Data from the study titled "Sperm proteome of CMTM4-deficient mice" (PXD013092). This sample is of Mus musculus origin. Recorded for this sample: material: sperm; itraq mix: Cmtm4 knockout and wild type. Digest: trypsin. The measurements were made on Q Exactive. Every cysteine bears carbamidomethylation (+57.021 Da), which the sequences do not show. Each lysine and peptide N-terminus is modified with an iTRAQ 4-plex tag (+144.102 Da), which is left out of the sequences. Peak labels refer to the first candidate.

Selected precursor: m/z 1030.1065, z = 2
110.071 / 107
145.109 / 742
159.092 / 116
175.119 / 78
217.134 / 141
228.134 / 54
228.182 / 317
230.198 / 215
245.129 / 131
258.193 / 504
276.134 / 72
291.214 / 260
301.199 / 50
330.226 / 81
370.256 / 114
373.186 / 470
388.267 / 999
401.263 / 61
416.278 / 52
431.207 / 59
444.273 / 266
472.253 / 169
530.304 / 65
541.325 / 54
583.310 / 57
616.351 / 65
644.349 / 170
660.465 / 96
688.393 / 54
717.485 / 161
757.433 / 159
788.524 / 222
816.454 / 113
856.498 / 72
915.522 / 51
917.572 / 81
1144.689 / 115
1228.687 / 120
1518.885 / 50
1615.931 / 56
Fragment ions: 145.109 cleaved tag, 159.092 W immonium, 217.134 internal PF-CO, 228.134 internal QV, 230.198 a1, 245.129 internal PF, 258.193 b1, 276.134 internal FQ, 291.214 y1, 330.226 internal GK, 370.256 y2-H2O, 373.186 internal PFQ, 388.267 y2, 401.263 internal AGK, 416.278 a2, 431.207 internal WPF, 444.273 b2, 472.253 internal PFQV, 530.304 internal EAGK, 541.325 b3, 660.465 y3, 688.393 b4, 717.485 y4, 788.524 y5, 816.454 b5, 915.522 b6, 917.572 y6, 1144.689 y8, 1518.885 y11, 1615.931 y12
Top candidate: LWPFQVINEAGKPK
Assignment confidence: confident
Alternative assignments: -
Mods: only the fixed ones
Formula: C90[13C]9H155N22[15N]3O22
Theoretical neutral mass: 2058.1992 Da
Bond coverage: 12 of 13
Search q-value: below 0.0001
Neutral mass: 2058.198 Da
Residues the ladder does not order: I7-N8